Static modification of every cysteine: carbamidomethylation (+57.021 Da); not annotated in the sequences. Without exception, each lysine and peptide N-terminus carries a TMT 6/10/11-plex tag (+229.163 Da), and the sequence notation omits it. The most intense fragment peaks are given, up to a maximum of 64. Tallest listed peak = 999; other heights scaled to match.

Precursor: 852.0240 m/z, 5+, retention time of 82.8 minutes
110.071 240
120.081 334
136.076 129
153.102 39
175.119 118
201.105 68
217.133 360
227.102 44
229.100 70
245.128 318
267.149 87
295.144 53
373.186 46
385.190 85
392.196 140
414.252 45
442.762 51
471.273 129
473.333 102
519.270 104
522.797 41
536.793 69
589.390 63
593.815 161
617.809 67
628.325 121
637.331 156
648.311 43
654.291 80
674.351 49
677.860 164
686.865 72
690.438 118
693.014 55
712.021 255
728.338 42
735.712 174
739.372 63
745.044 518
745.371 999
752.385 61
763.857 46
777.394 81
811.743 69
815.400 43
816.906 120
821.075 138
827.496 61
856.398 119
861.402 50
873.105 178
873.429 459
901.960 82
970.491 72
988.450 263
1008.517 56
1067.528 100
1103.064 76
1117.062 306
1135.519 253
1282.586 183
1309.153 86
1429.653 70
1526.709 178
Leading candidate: LFVTHGGMNSVMEAVHHGVPMVGIPFFFDQPENMVR (very high)
Formula: C190[13C]4H292N49[15N]O50S4
Monoisotopic mass: 4255.0831 Da
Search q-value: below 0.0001
Protein: UDP-glucuronosyltransferase 3A2 (Ugt3a2, Q8JZZ0)
Location: 365-400
Taxon: Mus musculus
Residues whose order the peaks leave open: L1-V3, A14-V15, V22-G23, N33-V35
Peak identities: 745.37 y6, 745.04 b19+++, 873.43 y7, 217.13 PF-CO internal, 120.08 imm. F, 245.13 PF internal, 1117.06 b19++, 988.45 y8, 712.02 b18+++, 1135.52 y9, 110.07 imm. H, 1282.59 y10, 1526.71 y12, 873.11 b23+++, 677.86 b11-H2O++, 593.82 b9++, 637.33 b10++, 392.20 PFF internal, 821.08 b21+++, 471.27 b7++, 628.33 b10-H2O++, 816.91 b13++, 856.40 y7-NH3, 175.12 y1, 690.44 b4, 519.27 y4, 1067.53 b18++, 267.15 FF-CO internal, 1309.15 b23++, 385.19 GVPM internal, 901.96 b15++, 777.39 b20+++, 654.29 PFFFD internal, 970.49 b16++, 686.87 b11++, 1429.65 y11, 229.10 PM internal, 536.79 b8++, 201.11 PM-CO internal, 589.39 b3, 752.39 b12++, 827.50 b5, 693.01 b17+++, 295.14 FF internal, 442.76 b6++, 763.86 y12++, 373.19 y6++, 414.25 b5++, 227.10 PE internal, 648.31 y5, 728.34 y6-NH3

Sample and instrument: Sample: Mus musculus. Enzyme used for proteolysis: trypsin. Spectra were recorded on Orbitrap Exploris 240 using HCD fragmentation.